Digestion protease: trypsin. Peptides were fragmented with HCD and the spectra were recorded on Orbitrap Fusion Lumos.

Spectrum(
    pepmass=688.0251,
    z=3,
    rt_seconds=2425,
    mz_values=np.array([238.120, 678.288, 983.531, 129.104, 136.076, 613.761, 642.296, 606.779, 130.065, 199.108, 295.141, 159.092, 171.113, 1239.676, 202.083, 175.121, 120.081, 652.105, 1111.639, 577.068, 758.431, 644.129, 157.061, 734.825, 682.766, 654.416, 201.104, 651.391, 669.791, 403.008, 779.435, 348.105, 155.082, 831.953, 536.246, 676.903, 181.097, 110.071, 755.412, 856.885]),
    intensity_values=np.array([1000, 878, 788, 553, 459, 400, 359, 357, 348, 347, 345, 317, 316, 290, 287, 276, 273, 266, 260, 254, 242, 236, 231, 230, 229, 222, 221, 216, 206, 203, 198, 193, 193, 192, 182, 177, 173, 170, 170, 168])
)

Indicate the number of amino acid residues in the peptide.
It contains 17 residues.

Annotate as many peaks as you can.
m/z 175.121: y(1)+
m/z 651.391: y(5)+
m/z 779.435: y(6)+
m/z 983.531: y(8)+
m/z 1111.639: y(9)+
m/z 1239.676: y(10)+
m/z 758.431: y(12)++
m/z 831.953: y(13)++
m/z 202.083: b(2)+
m/z 120.081: imm F
m/z 136.076: imm Y

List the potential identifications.
1. SNPTFYLQKGFQTYVLR 90%

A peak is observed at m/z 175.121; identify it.
It is y(1)+ at m/z 175.121: the last residue (R), charge 1+.

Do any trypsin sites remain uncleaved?
Missed cleavage count: 1; located after K9.

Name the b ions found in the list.
b2.

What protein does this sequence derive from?
Acyl-CoA dehydrogenase family member 11 (ACAD11, Q709F0), residues 54 to 70.